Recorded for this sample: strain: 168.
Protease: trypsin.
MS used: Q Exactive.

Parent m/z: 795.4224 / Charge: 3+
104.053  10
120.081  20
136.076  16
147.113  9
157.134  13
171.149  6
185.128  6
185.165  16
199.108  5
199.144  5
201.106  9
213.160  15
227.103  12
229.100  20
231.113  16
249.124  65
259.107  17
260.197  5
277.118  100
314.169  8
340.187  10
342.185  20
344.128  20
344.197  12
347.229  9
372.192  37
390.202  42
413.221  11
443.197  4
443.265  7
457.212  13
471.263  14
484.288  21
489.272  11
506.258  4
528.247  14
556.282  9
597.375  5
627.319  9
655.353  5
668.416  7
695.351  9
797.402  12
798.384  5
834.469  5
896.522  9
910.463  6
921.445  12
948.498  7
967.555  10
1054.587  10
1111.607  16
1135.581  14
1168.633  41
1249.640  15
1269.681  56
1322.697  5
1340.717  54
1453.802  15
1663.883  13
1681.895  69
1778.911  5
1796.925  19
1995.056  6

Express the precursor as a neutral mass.
From (m/z − 1.00728) × 3 we get 2383.245 Da.

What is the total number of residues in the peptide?
A total of 23 residues.

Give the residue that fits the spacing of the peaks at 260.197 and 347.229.
Between the peaks lies a gap of 87.032, matching serine (S), for which the residue mass is 87.032.

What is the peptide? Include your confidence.
EFIVVDPMLATGGSAVEAIHSLK (99%)

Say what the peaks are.
ion	m/z
y1 +K	147.11
y2 +L	260.20
y3 +S	347.23
y4 +H	484.29
y5 +I	597.38
y6 +A	668.42
y8 +VE	896.52
y9 +A	967.56
y10 +S	1054.59
y11 +G	1111.61
y12 +G	1168.63
y13 +T	1269.68
y14 +A	1340.72
y15 +L	1453.80
y17 +PM	1681.90
y18 +D	1796.93
y19^2+ +V	948.50
y20 +V	1995.06
b2 +EF	277.12
b3 +I	390.20
b4 +V	489.27
y14-18	1322.70
y17-18	1663.88
y18-18	1778.91
b2-18	259.11
b3-18	372.19
b4-18	471.26
a2	249.12
int(LA-28)	157.13
int(VV-28)	171.15
int(LA)	185.13
int(IV-28)	185.17
int(VV)	199.14
int(PM-28)	201.11
int(IV)	213.16
int(PM)	229.10
int(VVD)	314.17
int(PML)	342.19
int(DPM)	344.13
int(PMLA)	413.22
int(VDPM)	443.20
int(DPML)	457.21
immonium M	104.05
immonium F	120.08

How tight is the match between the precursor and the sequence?
The mass error is -0.2 ppm, as the calculated m/z is 795.4225.

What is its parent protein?
Uracil phosphoribosyltransferase (upp, P39149), residues 126 to 148.

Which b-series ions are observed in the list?
b2, b3 and b4.